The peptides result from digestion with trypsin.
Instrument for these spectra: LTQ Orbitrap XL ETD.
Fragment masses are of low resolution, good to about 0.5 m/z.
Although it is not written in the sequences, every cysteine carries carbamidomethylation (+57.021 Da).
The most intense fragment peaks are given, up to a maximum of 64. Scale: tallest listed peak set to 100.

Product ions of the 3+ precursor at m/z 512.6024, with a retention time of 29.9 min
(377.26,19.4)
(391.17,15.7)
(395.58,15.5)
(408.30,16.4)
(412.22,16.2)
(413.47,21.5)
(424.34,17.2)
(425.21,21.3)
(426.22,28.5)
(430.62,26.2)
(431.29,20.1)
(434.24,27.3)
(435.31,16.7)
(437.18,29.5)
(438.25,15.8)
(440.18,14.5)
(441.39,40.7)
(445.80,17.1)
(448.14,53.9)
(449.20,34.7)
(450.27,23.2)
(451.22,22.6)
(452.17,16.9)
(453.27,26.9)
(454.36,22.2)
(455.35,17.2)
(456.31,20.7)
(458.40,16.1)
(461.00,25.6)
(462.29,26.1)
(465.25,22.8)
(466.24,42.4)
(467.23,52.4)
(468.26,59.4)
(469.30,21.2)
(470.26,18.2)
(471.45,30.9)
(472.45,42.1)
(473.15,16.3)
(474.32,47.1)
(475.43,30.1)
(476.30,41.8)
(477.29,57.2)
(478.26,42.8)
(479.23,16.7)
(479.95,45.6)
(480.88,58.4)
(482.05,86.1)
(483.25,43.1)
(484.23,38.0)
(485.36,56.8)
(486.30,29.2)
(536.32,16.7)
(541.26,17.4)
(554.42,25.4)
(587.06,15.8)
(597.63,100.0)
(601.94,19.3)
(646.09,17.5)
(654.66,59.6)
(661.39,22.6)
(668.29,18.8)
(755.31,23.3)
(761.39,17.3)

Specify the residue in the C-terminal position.
Residue: arginine (R).

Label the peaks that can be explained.
597.63  y10 2+
426.22  y3
554.42  b5
755.31  y6
661.39  y11 2+
668.29  b6
541.26  y4
391.17  b7 2+
440.18  b4

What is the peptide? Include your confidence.
DVKPNNITIDHNR
P(correct): 0.99

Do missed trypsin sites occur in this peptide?
No missed sites.